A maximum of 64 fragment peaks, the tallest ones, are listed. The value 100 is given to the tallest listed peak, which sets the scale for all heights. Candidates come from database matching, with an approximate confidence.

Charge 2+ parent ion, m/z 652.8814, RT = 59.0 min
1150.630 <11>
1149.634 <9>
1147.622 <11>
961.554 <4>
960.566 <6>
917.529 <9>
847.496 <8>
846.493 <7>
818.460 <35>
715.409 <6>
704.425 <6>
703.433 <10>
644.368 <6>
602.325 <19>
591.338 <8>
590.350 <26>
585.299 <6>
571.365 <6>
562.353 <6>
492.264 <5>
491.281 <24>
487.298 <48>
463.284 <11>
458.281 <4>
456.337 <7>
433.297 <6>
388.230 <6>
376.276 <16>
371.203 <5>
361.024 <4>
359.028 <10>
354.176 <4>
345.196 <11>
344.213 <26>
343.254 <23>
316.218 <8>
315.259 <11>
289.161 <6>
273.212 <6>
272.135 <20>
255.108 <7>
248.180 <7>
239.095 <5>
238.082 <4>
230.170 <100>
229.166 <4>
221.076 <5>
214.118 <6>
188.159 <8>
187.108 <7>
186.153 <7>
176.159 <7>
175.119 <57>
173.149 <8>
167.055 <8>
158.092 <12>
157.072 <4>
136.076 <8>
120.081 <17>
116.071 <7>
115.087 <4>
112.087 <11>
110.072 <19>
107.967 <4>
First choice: (tmt)-NFVIN(deam)VVNR - almost certain
Molecular formula: C56[13C]4H98N15[15N]O16; Theoretical neutral mass: 1303.7451 Da; Precursor mass error: +2.4 ppm; Bond coverage: 8 of 8; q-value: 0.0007; Species: Homo sapiens; Observed mass: 1303.748 Da
Ion assignments:
1150.630 <11> = unassigned
1149.634 <9> = unassigned
1147.622 <11> = unassigned
961.554 <4> = y8
960.566 <6> = unassigned
917.529 <9> = b6
847.496 <8> = unassigned
846.493 <7> = unassigned
818.460 <35> = b5
715.409 <6> = y6
704.425 <6> = unassigned
703.433 <10> = b4
644.368 <6> = parent-NH3++
602.325 <19> = y5
591.338 <8> = unassigned
590.350 <26> = b3
585.299 <6> = y5-NH3
571.365 <6> = unassigned
562.353 <6> = a3
492.264 <5> = unassigned
491.281 <24> = b2
487.298 <48> = y4
463.284 <11> = a2
458.281 <4> = unassigned
456.337 <7> = unassigned
433.297 <6> = unassigned
388.230 <6> = y3
376.276 <16> = unassigned
371.203 <5> = y3-NH3
361.024 <4> = unassigned
359.028 <10> = unassigned
354.176 <4> = unassigned
345.196 <11> = unassigned
344.213 <26> = b1
343.254 <23> = unassigned
316.218 <8> = a1
315.259 <11> = unassigned
289.161 <6> = y2
273.212 <6> = unassigned
272.135 <20> = y2-NH3
255.108 <7> = unassigned
248.180 <7> = unassigned
239.095 <5> = unassigned
238.082 <4> = unassigned
230.170 <100> = tag ion
229.166 <4> = unassigned
221.076 <5> = unassigned
214.118 <6> = internal VN
188.159 <8> = unassigned
187.108 <7> = unassigned
186.153 <7> = unassigned
176.159 <7> = unassigned
175.119 <57> = y1
173.149 <8> = unassigned
167.055 <8> = unassigned
158.092 <12> = y1-NH3
157.072 <4> = unassigned
136.076 <8> = unassigned
120.081 <17> = imm. F
116.071 <7> = unassigned
115.087 <4> = unassigned
112.087 <11> = imm. R-NH3
110.072 <19> = unassigned
107.967 <4> = unassigned

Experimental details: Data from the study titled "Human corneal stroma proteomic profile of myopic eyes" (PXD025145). Species of origin: Homo sapiens. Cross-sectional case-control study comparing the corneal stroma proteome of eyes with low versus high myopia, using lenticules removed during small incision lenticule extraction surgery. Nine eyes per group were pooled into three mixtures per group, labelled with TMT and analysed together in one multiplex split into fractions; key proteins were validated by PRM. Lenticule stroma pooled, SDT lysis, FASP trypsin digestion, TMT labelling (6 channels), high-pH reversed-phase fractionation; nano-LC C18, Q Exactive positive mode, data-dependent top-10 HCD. Sample details: run type: fraction series; material: corneal stroma tissue (surgical lenticule); clinical group: myopia; tmt channels: low myopia (3 pools) and high myopia (3 pools); fraction: fraction 11. Digestion enzyme: trypsin. How were the spectra acquired? On Q Exactive, using HCD.